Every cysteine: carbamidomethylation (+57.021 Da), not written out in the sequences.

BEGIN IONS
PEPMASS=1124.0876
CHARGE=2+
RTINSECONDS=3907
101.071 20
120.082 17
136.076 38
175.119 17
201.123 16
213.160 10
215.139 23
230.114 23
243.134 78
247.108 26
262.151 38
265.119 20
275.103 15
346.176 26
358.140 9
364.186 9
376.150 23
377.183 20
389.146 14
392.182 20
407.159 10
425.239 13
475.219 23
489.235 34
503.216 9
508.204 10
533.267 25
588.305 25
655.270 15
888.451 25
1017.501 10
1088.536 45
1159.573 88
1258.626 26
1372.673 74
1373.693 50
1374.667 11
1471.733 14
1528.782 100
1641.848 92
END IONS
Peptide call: LEYTVIGVNVAAENLQAAESR
Confidence: very strong
Modifications: none
Formula: C97H159N27O34
Monoisotopic mass: 2246.1543 Da
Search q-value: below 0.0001
Neutral mass: 2246.161 Da
Residues whose order the peaks leave open: L1-E2, Y3-V5, N14-Q16, A17-E19
Explained peaks:
ion	m/z
y1	175.119
y2	262.151
y5	533.267
y8	888.451
y9	1017.501
y10	1088.536
y11	1159.573
y12	1258.626
y13	1372.673
y14	1471.733
y15	1528.782
y16	1641.848
b2	243.134
b4-18	489.235
b5-18	588.305
a2	215.139
TV internal	201.123
VI internal	213.160
YT-18 internal	247.108
YT internal	265.119
YTV-18 internal	346.176
YTV internal	364.186
immonium Q	101.071
immonium Y	136.076

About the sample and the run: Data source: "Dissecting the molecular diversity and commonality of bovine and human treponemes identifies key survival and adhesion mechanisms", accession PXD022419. Protease for the digest: trypsin. MS/MS acquired on Q Exactive.